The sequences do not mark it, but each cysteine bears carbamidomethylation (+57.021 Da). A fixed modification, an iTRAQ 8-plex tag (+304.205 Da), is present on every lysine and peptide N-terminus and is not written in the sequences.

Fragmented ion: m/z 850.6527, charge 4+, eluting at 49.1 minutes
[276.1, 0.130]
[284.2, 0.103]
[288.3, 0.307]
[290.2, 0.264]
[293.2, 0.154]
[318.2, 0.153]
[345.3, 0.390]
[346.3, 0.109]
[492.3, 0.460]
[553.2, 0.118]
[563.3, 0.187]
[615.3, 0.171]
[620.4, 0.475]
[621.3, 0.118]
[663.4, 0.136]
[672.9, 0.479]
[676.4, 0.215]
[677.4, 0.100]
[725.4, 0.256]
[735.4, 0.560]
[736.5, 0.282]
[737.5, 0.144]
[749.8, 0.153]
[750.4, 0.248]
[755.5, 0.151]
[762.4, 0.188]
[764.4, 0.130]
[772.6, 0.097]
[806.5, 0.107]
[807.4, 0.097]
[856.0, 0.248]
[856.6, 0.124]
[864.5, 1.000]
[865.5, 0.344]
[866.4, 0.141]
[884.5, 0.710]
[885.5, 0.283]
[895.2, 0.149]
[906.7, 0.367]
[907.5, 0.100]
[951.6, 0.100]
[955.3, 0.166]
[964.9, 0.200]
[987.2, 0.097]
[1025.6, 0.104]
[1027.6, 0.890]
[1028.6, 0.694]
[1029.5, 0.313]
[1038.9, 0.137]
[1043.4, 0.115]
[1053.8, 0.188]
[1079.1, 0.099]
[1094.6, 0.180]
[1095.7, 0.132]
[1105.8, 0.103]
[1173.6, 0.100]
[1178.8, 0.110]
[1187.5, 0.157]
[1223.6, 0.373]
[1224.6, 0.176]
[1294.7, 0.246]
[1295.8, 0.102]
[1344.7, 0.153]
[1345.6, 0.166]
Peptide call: TFSDEPLEAGM(+15.99)IVTDEPGYYEDGAFGIR
Reliability: 99%
Modified residues: oxidation on M11
Chemical formula: C144[13C]7H223N34[15N]O52S
Calculated mass: 3398.5807 Da
Precursor mass error: +0.3 ppm
Share of listed intensity explained: 62%
Bond coverage: 19 of 27
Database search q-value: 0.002
Protein match: Xaa-Pro aminopeptidase 1 (Xpnpep1, O54975)
Residues: 508-535
Order not fixed by the main ion series: T1-F2, S3-D4, P6-L7, G10-M11, V13-T14, D15-E16, P17-G18, I27-R28
Assignments: [(864.5, "y8"), (1027.6, "y9"), (884.5, "b5"), (735.4, "y7"), (672.9, "y12++"), (620.4, "y6"), (492.3, "y4"), (345.3, "y3"), (1223.6, "b8"), (906.7, "b14++"), (865.5, "y8 13C"), (288.3, "y2"), (885.5, "b5 13C"), (736.5, "y7 13C"), (1294.7, "b9"), (1053.8, "y19++"), (563.3, "y5"), (1094.6, "b7"), (1224.6, "b8 13C"), (955.3, "b15-H2O++"), (1344.7, "y12"), (755.5, "b4"), (895.2, "y16++"), (1095.7, "b7 13C"), (621.3, "y6 13C"), (553.2, "b2"), (1105.8, "b18++"), (1295.8, "b9 13C"), (951.6, "y17++"), (1173.6, "y10-NH3")]

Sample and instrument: The biological material was derived from Rattus rattus. Sample details: material: INS-1E insulinoma cells; strain: INS-1E. Proteolysis: trypsin. Run on LTQ Orbitrap Velos, fragmented with CID. Fragment tolerance: 0.5 m/z.